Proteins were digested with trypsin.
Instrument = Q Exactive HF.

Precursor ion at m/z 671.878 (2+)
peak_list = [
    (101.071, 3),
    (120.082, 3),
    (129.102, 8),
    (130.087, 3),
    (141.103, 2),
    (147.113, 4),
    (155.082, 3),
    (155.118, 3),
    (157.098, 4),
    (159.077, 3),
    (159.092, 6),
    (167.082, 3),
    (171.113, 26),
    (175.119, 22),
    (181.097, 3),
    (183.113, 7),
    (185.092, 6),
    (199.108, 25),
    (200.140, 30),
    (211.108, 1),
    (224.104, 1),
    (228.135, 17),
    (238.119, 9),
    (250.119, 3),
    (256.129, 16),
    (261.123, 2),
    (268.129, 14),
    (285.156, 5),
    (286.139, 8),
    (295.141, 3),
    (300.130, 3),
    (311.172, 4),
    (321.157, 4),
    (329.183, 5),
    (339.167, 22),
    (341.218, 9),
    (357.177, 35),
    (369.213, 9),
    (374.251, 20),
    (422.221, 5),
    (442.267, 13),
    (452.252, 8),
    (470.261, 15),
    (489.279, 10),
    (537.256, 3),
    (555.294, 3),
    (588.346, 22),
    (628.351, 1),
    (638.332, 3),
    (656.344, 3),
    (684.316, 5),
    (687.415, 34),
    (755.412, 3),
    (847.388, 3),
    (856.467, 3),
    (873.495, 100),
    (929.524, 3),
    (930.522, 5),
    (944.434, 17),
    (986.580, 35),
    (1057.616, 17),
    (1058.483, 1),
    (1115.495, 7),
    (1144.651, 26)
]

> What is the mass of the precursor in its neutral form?
The m/z less the proton mass (1.00728), all multiplied by 2, is 1341.741 Da.

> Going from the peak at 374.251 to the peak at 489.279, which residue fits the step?
The observed gap, 115.028, agrees with the residue mass of aspartate (D), 115.027.

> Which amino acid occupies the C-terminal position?
Arginine (R)

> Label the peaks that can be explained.
175.119 y1 | 374.251 y3 | 489.279 y4 | 588.346 y5 | 687.415 y6 | 873.495 y7 | 986.580 y8 | 1057.616 y9 | 1144.651 y10 | 199.108 b2 | 286.139 b3 | 357.177 b4 | 470.261 b5 | 656.344 b6 | 755.412 b7 | 856.467 y7-17 | 181.097 b2-18 | 268.129 b3-18 | 339.167 b4-18 | 452.252 b5-18 | 638.332 b6-18 | 171.113 a2 | 329.183 a4 | 442.267 a5 | 157.098 int PS-28 | 159.077 int SA | 167.082 int PS-18 | 185.092 int PS | 200.140 int AK | 238.119 int PSA-18 | 256.129 int PSA | 369.213 int PSAI | 555.294 int PSAIW | 159.092 immonium W

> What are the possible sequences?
{"TPSAIWVVDAKR": 0.99}